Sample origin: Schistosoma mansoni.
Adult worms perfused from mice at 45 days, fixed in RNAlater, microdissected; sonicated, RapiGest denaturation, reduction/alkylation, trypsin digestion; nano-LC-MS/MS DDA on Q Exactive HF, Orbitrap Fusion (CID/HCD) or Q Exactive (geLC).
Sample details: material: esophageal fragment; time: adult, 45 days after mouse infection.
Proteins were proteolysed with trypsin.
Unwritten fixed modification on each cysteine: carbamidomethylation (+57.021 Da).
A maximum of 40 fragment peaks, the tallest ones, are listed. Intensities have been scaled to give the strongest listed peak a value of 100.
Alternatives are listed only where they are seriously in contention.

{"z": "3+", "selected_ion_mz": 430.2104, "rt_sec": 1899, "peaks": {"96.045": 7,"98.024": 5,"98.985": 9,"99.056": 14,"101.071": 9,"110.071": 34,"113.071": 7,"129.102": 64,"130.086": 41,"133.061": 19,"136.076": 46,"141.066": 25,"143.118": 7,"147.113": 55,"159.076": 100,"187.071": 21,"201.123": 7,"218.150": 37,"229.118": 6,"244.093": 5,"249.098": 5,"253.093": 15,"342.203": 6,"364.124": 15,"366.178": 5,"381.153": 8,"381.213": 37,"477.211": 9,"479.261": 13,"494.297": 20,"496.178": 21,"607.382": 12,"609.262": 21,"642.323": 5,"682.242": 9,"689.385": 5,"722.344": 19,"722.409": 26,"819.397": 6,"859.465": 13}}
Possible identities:
1) DADQHDILYAK (confident, 99%)
Formula: C56H85N15O20
Monoisotopic mass: 1287.6095 Da
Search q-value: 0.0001
Residues the ladder does not order: D1-A2, D3-Q4
Ion assignments: 101.07 [Imm-Q], 110.07 [Imm-H], 129.10 [y1-H2O], 130.09 [y1-NH3], 136.08 [Imm-Y], 147.11 [y1], 159.08 [a2], 187.07 [b2], 201.12 [y2-NH3], 218.15 [y2], 229.12 [int DI], 244.09 [int DQ], 253.09 [int HD], 342.20 [int DIL], 366.18 [int HDI], 381.15 [int DQH], 381.21 [y3], 479.26 [int HDIL], 494.30 [y4], 496.18 [int DQHD], 607.38 [y5], 682.24 [b6], 722.41 [y6], 859.47 [y7]